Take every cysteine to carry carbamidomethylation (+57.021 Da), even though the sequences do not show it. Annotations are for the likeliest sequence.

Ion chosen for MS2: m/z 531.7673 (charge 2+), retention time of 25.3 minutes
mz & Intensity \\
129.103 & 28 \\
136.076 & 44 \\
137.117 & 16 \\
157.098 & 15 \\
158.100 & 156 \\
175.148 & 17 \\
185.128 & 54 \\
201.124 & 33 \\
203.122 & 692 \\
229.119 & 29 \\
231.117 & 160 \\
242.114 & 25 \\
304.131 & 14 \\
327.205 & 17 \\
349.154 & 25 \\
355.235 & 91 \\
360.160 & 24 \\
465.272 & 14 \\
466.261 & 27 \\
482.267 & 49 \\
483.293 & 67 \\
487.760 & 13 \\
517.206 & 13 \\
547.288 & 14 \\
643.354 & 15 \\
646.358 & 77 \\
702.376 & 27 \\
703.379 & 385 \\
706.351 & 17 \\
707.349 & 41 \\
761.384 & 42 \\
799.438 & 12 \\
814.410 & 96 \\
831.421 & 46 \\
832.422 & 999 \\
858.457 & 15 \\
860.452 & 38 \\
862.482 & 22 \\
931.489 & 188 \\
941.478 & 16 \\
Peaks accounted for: 832.422 -> y7; 203.122 -> a2; 703.379 -> y6; 931.489 -> y8; 231.117 -> b2; 814.410 -> y7-H2O; 355.235 -> y3; 646.358 -> y5; 483.293 -> y4; 185.128 -> y1; 136.076 -> immonium Y; 201.124 -> int. VE-CO; 229.119 -> int. VE; 349.154 -> int. GYQ; 360.160 -> b3
Candidate peptides:
1. MVEGYQGLR[Label:13C(6)15N(4)] (99%)
Intensity explained: 81%
Bonds covered: 7 of 8
Protein: Plectin (PLEC, Q15149)
Protein's organism: Homo sapiens

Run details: In terms of species, the sample is from Homo sapiens. Conditions of this sample: strain: PC-3; material: cells; extract: streptavidin pull-down of APEX-biotinylated proteins; silac mix: light empty-vector APEX control and heavy APEX-G3BP1. The sample was digested using trypsin. How were the spectra acquired? On Orbitrap Fusion Lumos, using HCD.